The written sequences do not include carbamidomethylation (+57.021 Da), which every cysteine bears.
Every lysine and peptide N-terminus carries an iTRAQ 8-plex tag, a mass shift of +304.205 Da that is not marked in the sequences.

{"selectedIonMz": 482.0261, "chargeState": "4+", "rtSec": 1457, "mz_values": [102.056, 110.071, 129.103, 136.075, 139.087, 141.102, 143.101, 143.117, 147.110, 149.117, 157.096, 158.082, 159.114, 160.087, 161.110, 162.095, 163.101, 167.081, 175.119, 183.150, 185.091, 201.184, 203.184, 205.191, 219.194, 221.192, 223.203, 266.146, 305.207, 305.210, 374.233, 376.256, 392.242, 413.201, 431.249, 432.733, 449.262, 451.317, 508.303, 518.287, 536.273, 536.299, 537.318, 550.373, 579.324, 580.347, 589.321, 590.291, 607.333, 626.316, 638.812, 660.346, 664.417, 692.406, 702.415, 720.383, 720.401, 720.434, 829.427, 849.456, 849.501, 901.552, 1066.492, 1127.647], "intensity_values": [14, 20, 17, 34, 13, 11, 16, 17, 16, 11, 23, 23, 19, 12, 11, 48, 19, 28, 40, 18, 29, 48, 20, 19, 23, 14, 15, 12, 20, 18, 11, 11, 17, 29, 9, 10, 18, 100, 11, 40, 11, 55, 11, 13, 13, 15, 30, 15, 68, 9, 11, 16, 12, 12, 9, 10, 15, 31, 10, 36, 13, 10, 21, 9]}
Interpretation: SGSALEPSVENVK
Confidence in the match: confident, 99%
PTMs: only the fixed ones
Chemical formula: C69[13C]14H141N21[15N]2O28
Matched intensity: 35%
Protein match: protein-serine/threonine phosphatase (PPM1B, A0ABI7XXW5)
Position in protein: 91-103
Precursor neutral mass: 1924.075 Da
Order not fixed by the main ion series: L5-E6, P7-E10, N11-V12
Fragment assignments: 451.32 y1; 664.42 y3; 392.24 b1; 449.26 b2; 536.30 b3; 607.33 b4; 849.46 b6; 431.25 b2-H2O; 518.29 b3-H2O; 589.32 b4-H2O; 702.42 b5-H2O; 508.30 a3; 413.20 internal EPSV; 626.32 internal PSVENV; 102.06 imm E; 305.21 whole tag

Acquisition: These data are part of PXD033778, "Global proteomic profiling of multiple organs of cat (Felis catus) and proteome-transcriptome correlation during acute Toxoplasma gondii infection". The biological material was derived from Felis catus. Experimental condition: time: 7 days post-infection. Protease: trypsin. Spectrometer: TripleTOF 5600.